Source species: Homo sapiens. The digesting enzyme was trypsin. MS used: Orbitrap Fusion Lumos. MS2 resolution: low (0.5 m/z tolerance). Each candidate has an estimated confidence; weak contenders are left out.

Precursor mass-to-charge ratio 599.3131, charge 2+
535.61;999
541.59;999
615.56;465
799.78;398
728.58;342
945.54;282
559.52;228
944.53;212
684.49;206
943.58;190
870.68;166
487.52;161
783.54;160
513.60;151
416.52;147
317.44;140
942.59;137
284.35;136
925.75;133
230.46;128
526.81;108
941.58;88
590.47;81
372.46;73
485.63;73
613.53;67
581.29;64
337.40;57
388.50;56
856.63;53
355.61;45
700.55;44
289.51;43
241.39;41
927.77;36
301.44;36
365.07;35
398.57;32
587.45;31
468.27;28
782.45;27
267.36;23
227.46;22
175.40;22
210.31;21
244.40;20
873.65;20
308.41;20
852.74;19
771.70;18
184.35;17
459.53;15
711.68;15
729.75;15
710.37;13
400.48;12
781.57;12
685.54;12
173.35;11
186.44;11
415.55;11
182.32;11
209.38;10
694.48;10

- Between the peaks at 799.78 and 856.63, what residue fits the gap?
  The gap amounts to 56.85; the matching residue is glycine (G) at residue mass 57.02.

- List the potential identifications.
  (+229.16)-SVAQLAGS(+79.97)R, near certain, 99%

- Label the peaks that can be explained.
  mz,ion
175.40,y1
317.44,b1
416.52,b2
487.52,b3
615.56,b4
728.58,b5
799.78,b6
856.63,b7
244.40,y2-H3PO4
301.44,y3-H3PO4
372.46,y4-H3PO4
485.63,y5-H3PO4
613.53,y6-H3PO4
684.49,y7-H3PO4
783.54,y8-H3PO4
398.57,b2-H2O
925.75,b8-H3PO4
289.51,a1
388.50,a2
700.55,a5
590.47,prec-H2O(2+)
685.54,y7-H3PO4+i
729.75,b5+i

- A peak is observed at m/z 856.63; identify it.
  At m/z 856.63 the ion is b7, which denotes the first 7 residues (SVAQLAG), charge 1+.

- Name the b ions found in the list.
  b1, b2, b3, b4, b5, b6 and b7.

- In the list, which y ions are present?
  y1.

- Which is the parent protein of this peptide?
  Pleckstrin homology domain-containing family O member 1 (PLEKHO1, Q53GL0), residues 214 to 222.